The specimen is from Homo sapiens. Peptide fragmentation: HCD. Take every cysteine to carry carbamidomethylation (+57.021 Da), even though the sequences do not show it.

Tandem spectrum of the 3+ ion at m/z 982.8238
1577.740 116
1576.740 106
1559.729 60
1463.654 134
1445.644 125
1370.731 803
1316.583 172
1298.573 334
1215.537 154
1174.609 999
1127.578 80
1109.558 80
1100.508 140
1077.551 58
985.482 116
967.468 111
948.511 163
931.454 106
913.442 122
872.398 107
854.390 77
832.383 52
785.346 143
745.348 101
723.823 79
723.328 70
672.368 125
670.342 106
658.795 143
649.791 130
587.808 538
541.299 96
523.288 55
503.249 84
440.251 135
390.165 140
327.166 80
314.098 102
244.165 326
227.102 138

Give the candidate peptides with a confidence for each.
  PTGALTEDSIDDTFLPVPEYINQSVPK (confidence 99%)

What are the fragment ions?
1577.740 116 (b15 iso1)
1576.740 106 (b15)
1559.729 60 (none)
1463.654 134 (b14)
1445.644 125 (b14-H2O)
1370.731 803 (y12)
1316.583 172 (b13)
1298.573 334 (b13-H2O)
1215.537 154 (b12)
1174.609 999 (y10)
1127.578 80 (none)
1109.558 80 (none)
1100.508 140 (b11)
1077.551 58 (y9)
985.482 116 (b10)
967.468 111 (b10-H2O)
948.511 163 (y8)
931.454 106 (none)
913.442 122 (none)
872.398 107 (b9)
854.390 77 (b9-H2O)
832.383 52 (none)
785.346 143 (none)
745.348 101 (int PEYINQ)
723.823 79 (none)
723.328 70 (none)
672.368 125 (y6)
670.342 106 (b7)
658.795 143 (none)
649.791 130 (none)
587.808 538 (y10^2)
541.299 96 (b6)
523.288 55 (b6-H2O)
503.249 84 (int PEYI)
440.251 135 (b5)
390.165 140 (int PEY)
327.166 80 (b4)
314.098 102 (none)
244.165 326 (y2)
227.102 138 (int PE)

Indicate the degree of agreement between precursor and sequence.
theoretical_mz=982.8255; error=-1.7 ppm.

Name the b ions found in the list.
b4, b5, b6, b7, b9, b10, b11, b12, b13, b14 and b15.

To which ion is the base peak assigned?
Peak at m/z 1174.609, assigned y10: the last 10 residues (PEYINQSVPK), charge 1+.

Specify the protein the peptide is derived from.
Epidermal growth factor receptor (EGFR, P00533), residues 1073 to 1099.